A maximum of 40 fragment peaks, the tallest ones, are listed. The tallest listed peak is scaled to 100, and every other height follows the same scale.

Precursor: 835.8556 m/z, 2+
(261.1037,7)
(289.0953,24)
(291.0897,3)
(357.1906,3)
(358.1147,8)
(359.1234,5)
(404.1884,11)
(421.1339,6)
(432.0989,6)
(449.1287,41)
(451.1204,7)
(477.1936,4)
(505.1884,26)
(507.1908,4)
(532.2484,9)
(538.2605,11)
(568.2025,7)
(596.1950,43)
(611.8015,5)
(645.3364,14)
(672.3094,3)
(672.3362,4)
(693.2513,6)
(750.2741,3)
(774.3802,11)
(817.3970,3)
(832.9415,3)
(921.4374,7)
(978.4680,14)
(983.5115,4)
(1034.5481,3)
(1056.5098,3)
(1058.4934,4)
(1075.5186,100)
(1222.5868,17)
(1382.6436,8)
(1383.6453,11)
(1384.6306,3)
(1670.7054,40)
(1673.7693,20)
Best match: [Carbamidomethyl]-C[Carbamidomethyl]AC[Carbamidomethyl]FPGFELQGDGR, leaning
Precursor neutral mass: 1669.697 Da
What each peak is: y10 = 1075.52; b4 = 596.20; b3 = 449.13; prec = 1670.71; b2 = 289.10; y11 = 1222.59; y9 = 978.47; y6 = 645.34; y4 = 404.19; y7 = 774.38; y10++ = 538.26; y5 = 532.25; a2 = 261.10; a4 = 568.20; y8 = 921.44; b5 = 693.25; a3 = 421.13; y11++ = 611.80; PGFELQ internal = 672.34; y10-NH3 = 1058.49; b6 = 750.27

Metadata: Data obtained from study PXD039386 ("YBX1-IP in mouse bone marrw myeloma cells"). The origin of the sample is Mus musculus. The sample: material: bone marrow myeloma cells; treatment: immunoprecipitation with anti-YBX1 antibody; extract: YBX1 immunoprecipitate, in-gel trypsin digest. Proteins were cut into peptides with trypsin. MS instrument: Q Exactive HF | fragmentation: CID.